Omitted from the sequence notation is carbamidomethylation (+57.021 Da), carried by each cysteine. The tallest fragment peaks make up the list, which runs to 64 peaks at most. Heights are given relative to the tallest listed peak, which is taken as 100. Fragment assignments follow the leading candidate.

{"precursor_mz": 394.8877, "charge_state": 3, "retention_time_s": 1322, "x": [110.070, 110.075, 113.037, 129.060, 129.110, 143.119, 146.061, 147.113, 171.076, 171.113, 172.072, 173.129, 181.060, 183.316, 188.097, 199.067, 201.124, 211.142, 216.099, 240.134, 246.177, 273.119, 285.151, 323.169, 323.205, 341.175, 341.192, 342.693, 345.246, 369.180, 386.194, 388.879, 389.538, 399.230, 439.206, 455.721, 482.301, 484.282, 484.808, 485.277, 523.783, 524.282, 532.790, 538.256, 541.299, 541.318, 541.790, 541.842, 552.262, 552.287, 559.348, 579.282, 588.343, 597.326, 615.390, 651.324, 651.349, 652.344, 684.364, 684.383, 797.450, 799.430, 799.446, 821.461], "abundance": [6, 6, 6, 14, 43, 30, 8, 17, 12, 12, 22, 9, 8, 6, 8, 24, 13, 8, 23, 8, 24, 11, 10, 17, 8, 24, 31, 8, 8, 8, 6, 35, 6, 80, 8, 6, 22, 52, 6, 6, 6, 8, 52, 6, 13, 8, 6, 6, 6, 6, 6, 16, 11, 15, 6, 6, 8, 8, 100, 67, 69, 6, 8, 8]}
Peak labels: 147.113 = y1 +K; 246.177 = y2 +V; 345.246 = y3 +V; 173.129 = y3^2; 482.301 = y4 +H; 597.326 = y5 +D; 684.364 = y6 +S; 342.693 = y6^2; 797.450 = y7 +I; 399.230 = y7^2; 484.282 = y9^2 +GI; 541.299 = y10^2 +N; 216.099 = b2 +TN; 273.119 = b3 +G; 386.194 = b4 +I; 532.790 = y10-NH3^2; 199.067 = b2-NH3; 369.180 = b4-NH3; 188.097 = a2; 388.879 = precursor-H2O^3; 143.119 = GI-CO internal; 171.113 = GI internal; 172.072 = NG internal; 201.124 = IS internal; 285.151 = NGI internal; 110.070 = imm. H
Possible sequences:
#1 TNGIISDHVVK (confident, 99%)
Modified residues: none; Share of listed intensity explained: 60%; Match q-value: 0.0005; Precursor neutral mass: 1181.641 Da

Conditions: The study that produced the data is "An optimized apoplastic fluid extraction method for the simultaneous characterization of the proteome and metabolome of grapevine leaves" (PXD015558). The biological material was derived from Vitis vinifera. Apoplastic fluid from vacuum-infiltrated leaves; proteins precipitated with ammonium acetate in methanol, separated by 1D gel into two fractions, in-gel trypsin digestion; nanoLC425 Eksigent coupled to a TripleTOF 6600, search against NCBI Vitis vinifera. Conditions of this sample: material: leaf apoplastic fluid; extract: apoplastic proteins, methanol/ammonium acetate precipitated, in-gel trypsin digest. Proteins were digested with trypsin. The data come from TripleTOF 6600.